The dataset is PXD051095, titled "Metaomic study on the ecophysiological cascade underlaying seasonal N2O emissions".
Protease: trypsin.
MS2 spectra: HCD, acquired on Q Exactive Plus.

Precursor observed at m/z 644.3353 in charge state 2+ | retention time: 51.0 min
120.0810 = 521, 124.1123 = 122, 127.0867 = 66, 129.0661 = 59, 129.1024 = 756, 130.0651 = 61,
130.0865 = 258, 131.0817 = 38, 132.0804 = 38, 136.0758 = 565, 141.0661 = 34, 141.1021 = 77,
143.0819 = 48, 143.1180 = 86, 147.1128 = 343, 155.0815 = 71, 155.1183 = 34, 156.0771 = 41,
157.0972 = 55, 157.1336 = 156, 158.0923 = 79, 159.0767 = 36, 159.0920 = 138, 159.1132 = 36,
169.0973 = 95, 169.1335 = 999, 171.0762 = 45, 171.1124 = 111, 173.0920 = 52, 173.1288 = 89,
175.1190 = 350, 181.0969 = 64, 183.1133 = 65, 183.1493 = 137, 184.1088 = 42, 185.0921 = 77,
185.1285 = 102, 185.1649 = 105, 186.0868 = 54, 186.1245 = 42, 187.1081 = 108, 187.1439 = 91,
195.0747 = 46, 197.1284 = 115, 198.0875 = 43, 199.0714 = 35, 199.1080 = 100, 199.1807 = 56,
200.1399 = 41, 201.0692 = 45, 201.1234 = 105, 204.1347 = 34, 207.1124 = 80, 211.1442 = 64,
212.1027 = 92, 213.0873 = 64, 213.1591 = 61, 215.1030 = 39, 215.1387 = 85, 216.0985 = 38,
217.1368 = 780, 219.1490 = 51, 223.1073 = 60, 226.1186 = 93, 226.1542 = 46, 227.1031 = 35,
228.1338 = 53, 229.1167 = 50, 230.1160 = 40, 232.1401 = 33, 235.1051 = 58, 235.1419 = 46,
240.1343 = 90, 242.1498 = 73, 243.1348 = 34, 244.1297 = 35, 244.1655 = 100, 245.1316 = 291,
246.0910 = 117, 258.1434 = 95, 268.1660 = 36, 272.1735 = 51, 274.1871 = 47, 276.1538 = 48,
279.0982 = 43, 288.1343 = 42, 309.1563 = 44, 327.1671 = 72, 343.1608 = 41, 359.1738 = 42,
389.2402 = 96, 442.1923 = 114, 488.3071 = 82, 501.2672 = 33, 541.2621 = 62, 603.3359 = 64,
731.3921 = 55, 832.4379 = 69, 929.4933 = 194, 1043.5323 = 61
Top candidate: IMNPTQDVLEK
Match probability: 99%
Formula: C55H94N14O19S | Backbone bonds with an ion: 9 of 10 | Residues the ladder does not order: I1-M2
Explained peaks: 129.1024 = y1-H2O | 130.0865 = y1-NH3 | 147.1128 = y1 | 217.1368 = a2 | 245.1316 = b2 | 258.1434 = y2-H2O | 276.1538 = y2 | 309.1563 = int(PTQ-H2O) | 327.1671 = int(PTQ) | 343.1608 = int(QDV) | 359.1738 = b3 | 389.2402 = y3 | 442.1923 = int(PTQD) | 488.3071 = y4 | 541.2621 = int(PTQDV) | 603.3359 = y5 | 731.3921 = y6 | 832.4379 = y7 | 929.4933 = y8 | 1043.5323 = y9